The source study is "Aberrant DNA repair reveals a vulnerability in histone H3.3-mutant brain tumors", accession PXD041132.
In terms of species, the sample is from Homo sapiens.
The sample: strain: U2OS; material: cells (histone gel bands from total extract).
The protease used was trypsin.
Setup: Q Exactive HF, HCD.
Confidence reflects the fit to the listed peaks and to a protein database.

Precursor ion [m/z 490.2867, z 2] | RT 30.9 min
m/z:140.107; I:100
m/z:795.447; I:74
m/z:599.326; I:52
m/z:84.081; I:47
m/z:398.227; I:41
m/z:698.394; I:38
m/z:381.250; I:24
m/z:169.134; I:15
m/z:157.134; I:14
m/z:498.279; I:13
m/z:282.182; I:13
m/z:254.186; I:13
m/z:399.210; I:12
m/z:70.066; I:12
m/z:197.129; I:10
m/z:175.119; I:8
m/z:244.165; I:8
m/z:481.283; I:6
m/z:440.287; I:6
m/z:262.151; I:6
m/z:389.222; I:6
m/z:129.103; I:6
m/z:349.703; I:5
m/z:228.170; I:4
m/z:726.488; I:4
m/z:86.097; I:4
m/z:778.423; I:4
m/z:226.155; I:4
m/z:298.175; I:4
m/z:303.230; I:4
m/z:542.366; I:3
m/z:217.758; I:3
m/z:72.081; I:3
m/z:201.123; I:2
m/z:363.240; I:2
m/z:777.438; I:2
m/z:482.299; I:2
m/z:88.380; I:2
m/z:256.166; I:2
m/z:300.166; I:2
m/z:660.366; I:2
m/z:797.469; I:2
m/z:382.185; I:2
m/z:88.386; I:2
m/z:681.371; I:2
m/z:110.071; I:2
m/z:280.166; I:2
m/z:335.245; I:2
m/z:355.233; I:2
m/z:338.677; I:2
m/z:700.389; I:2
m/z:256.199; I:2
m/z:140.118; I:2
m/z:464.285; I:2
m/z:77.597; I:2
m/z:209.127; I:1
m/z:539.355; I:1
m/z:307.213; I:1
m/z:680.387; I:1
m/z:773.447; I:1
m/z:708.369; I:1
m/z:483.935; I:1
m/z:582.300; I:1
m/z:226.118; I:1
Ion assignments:
175.119 y1 +R
262.151 y2 +S
399.210 y3 +H
498.279 y4 +V
599.326 y5 +T
300.166 y5++
698.394 y6 +V
349.703 y6++
795.447 y7 +P
398.227 y7++
282.182 b2 +K[+56.0262]P
381.250 b3 +V
482.299 b4 +T
382.185 y3-NH3
582.300 y5-NH3
680.387 y6-H2O
681.371 y6-NH3
777.438 y7-H2O
778.423 y7-NH3
389.222 y7-H2O++
363.240 b3-H2O
464.285 b4-H2O
157.134 a1
254.186 a2
481.283 precursor-H2O++
169.134 internal PV-CO
197.129 internal PV
201.123 internal VT
280.166 internal PVT-H2O
298.175 internal PVT
70.066 immonium P
72.081 immonium V
110.071 immonium H
Suggested sequence: K[+56.0262]PVTVHSR
How sure: good
Not ruled out: none in contention
Modifications: propionylation on K1
Calculated mass: 978.5611 Da
Error: -2.3 ppm
Share of listed intensity explained: 64%
Backbone bonds with an ion: 7 of 7
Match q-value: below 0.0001
From protein: Large ribosomal subunit protein eL19 (RPL19, P84098)
Position in protein: 53-60
Precursor neutral mass: 978.559 Da
Order taken from the database: none